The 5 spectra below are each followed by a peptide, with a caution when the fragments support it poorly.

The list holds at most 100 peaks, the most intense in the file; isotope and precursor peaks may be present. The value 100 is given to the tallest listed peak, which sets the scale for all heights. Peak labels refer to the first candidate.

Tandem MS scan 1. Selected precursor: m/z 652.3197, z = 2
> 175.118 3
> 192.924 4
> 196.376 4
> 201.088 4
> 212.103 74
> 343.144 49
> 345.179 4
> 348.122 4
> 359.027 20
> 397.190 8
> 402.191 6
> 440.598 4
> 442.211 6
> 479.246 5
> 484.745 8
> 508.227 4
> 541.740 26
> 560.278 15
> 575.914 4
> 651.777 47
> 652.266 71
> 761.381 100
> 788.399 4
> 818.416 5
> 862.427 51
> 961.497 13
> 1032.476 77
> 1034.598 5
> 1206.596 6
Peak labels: 479.246 y5; 761.381 y8; 862.427 y9; 961.497 y10; 212.103 b2; 343.144 b3; 442.211 b4
Suggested sequence: PNMVTPGQSSASK
Certainty: confident
Other possibilities: none in contention
Mods: none; Molecular formula: C53H90N16O20S; Precursor mass error: +0.8 ppm; Protein: Fructose-bisphosphate aldolase 2 (aldo-2, P46563); Measured neutral mass: 1302.625 Da; Stretches of unproven order: P1-N2, P6-Q8, S9-K13

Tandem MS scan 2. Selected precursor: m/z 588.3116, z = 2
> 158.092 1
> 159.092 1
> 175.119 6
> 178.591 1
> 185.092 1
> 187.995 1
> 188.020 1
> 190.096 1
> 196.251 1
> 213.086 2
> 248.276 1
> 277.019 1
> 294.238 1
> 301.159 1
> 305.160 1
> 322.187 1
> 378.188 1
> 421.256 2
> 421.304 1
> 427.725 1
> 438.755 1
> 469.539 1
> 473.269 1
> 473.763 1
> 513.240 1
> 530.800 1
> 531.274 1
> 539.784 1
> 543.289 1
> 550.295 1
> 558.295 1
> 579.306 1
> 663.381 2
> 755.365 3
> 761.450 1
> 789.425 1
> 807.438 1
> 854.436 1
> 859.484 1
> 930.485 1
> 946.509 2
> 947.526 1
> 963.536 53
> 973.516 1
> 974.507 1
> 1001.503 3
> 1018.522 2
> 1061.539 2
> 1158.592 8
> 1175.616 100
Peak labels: 175.119 y1; 322.187 y2; 421.256 y3; 550.295 y4; 663.381 y5; 438.755 y7++; 963.536 y8; 539.784 y9++; 213.086 b2; 513.240 b5; 755.365 b7; 378.188 b7++; 854.436 b8; 427.725 b8++; 1001.503 b9; 158.092 y1-NH3; 305.160 y2-NH3; 859.484 y7-NH3; 946.509 y8-NH3; 473.269 y8-H2O++; 1061.539 y9-NH3; 531.274 y9-NH3++; 185.092 a2; 579.306 precursor-H2O++; 1175.616 precursor; 301.159 int. SGR
Suggested sequence: PDSGRIEVFR
Certainty: confident
Other possibilities: none in contention
Mods: none; Molecular formula: C51H82N16O16; Precursor mass error: -0.7 ppm; Protein: Pyruvate carboxylase 1 (pyc-1, O17732); Measured neutral mass: 1174.609 Da; Stretches of unproven order: G4-R5

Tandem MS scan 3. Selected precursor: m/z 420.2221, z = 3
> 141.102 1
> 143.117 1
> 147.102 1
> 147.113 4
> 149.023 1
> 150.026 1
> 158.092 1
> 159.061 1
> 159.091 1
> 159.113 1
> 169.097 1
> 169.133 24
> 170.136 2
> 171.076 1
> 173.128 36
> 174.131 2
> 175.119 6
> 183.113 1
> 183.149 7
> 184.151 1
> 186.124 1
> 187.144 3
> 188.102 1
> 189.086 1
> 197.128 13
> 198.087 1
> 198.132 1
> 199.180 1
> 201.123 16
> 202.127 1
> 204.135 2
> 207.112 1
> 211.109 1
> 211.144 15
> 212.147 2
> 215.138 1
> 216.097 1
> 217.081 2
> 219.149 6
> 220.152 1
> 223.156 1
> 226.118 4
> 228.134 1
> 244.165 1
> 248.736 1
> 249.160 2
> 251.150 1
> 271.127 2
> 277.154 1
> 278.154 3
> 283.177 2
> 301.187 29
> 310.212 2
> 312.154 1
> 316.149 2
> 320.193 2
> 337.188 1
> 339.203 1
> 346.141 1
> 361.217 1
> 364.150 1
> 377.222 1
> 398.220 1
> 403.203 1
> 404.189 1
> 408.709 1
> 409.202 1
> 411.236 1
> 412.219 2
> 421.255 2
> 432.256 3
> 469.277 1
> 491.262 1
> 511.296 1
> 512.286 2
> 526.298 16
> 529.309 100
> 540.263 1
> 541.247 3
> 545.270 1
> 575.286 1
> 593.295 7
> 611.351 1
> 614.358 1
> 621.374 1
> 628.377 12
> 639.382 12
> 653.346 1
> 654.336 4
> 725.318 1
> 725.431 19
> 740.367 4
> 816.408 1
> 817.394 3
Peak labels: 175.119 y1; 404.189 y3; 541.247 y4; 271.127 y4++; 654.336 y5; 817.394 y6; 409.202 y6++; 228.134 b2; 158.092 y1-NH3; 211.109 b2-NH3; 312.154 b3-NH3; 301.187 a3
Suggested sequence: LNTLYLHNN(+0.98)R
Certainty: doubtful
Other possibilities: LNTLYLHN(+0.98)NR - doubtful; YRRELHDGGR - doubtful
Measured neutral mass: 1257.644 Da

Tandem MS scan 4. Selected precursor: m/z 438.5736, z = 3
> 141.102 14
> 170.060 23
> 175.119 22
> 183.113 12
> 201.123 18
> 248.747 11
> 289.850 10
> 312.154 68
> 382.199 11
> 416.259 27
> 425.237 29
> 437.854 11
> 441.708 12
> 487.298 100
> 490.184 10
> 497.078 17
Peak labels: 175.119 y1; 416.259 y3; 487.298 y4; 183.113 b2; 312.154 b3; 425.237 b4
Suggested sequence: (+26.02)-VGELESSVALQR
Certainty: fairly confident
Other possibilities: none in contention
Mods: an acetaldehyde adduct on the N-terminus; Precursor mass error: +0.2 ppm; Protein: AMPK1_CBM domain-containing protein (CELE_F46H5.7, H2L049); Measured neutral mass: 1312.699 Da; Stretches of unproven order: V1-G2, E5-V8, L10-Q11

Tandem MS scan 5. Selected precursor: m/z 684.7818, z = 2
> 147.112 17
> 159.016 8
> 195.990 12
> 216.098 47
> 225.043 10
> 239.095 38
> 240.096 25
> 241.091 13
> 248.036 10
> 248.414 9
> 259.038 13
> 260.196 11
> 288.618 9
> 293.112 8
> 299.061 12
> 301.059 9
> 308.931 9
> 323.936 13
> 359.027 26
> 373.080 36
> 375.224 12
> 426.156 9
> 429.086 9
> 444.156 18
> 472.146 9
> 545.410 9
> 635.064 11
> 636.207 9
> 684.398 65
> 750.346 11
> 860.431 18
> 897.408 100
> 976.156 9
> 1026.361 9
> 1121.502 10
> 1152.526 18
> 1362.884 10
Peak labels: 147.112 y1; 260.196 y2; 375.224 y3; 750.346 y7; 897.408 y8; 259.038 b2; 373.080 b3; 472.146 b4; 444.156 a4; 216.098 int. SGA
Suggested sequence: C(+39.99)DNVFC(+57.02)SGADLK
Certainty: leaning
Other possibilities: none in contention
Measured neutral mass: 1367.549 Da

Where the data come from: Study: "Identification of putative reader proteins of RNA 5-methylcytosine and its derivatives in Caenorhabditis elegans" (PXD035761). Derived from Caenorhabditis elegans. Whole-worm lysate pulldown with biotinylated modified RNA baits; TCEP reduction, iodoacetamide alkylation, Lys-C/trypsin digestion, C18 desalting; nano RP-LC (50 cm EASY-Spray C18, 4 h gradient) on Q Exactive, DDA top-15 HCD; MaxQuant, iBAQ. Proteolysis: trypsin. Tandem mass spectra were obtained on Q Exactive. Multiply charged fragments may be listed at their singly charged m/z, since the data were charge-deconvoluted.